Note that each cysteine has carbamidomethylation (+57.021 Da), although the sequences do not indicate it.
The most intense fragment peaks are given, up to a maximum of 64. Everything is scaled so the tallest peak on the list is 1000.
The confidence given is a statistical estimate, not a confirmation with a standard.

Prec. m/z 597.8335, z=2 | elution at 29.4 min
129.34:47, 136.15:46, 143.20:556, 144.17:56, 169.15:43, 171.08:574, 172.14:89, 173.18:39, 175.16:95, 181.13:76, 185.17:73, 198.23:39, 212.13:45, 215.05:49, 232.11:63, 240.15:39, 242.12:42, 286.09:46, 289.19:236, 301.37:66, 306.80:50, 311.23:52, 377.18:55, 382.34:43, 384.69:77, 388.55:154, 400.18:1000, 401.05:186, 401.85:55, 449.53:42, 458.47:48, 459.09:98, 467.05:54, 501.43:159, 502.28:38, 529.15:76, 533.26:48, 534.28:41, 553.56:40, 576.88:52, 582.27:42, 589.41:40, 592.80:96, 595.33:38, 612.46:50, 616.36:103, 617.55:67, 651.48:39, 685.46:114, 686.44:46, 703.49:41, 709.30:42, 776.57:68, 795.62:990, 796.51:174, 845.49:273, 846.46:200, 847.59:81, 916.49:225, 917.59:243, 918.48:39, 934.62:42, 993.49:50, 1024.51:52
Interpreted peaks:
y1 +R	175.16
y2 +G	232.11
y4 +PA	400.18
y6 +PD	612.46
b2 +IA	185.17
b7	795.62
y2-NH3	215.05
y3-NH3	286.09
y4-H2O	382.34
y6-NH3	595.33
y9-NH3	993.49
y4 M+1	401.05
b7 M+1	796.51
Interpretation: IALERPDPAGR (prob. 0.99)
Monoisotopic mass: 1193.6517 Da | Precursor mass error: +0.7 ppm | Precursor neutral mass: 1193.652 Da

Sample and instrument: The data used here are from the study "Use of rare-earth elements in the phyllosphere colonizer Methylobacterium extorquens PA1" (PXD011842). The sample was obtained from Methylorubrum extorquens PA1. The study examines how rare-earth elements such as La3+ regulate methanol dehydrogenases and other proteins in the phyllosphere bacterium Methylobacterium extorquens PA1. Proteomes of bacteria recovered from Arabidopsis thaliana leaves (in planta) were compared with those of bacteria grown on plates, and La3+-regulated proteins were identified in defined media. Sample details: strain: PA1; material: bacterial cells. For digestion, trypsin was used. The instrument was Orbitrap Fusion, and the fragmentation method was HCD. Low-resolution MS/MS; allow 0.5 m/z on fragment masses.